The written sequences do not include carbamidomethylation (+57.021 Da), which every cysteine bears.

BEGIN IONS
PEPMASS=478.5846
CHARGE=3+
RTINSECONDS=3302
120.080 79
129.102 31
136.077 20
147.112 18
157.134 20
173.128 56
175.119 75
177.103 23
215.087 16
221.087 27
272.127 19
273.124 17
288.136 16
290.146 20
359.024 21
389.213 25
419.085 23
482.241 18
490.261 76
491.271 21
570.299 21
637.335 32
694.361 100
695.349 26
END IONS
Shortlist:
1. IAEAQGAVGFTVDR [99%]
Elemental formula: C62H100N18O21
Precursor mass error: +0.6 ppm
Intensity explained: 55%
Cleavages seen: 6 of 13
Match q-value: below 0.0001
From protein: Pyruvate oxidase (spxB, Q54970)
Location: 498-511
Protein's organism: Streptococcus pneumoniae
Neutral mass: 1432.732 Da
Order taken from the database: I1-V8
Labelled peaks: y6 (694.361), immonium F (120.080), y4 (490.261), y1 (175.119), y5 (637.335), y3 (389.213), y2 (290.146), a2 (157.134), y2-NH3 (273.124)

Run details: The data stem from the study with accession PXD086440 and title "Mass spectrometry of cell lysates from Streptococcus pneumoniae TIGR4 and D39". The study covers Streptococcus pneumoniae TIGR4 and Streptococcus pneumoniae D39. Sample conditions: strain: TIGR4; genotype: wild type; material: cell lysate; extract: size-exclusion fractions 4-5, >10 kDa, SDS-PAGE band. The digestion used trypsin. The mass spectrometer was Q Exactive HF.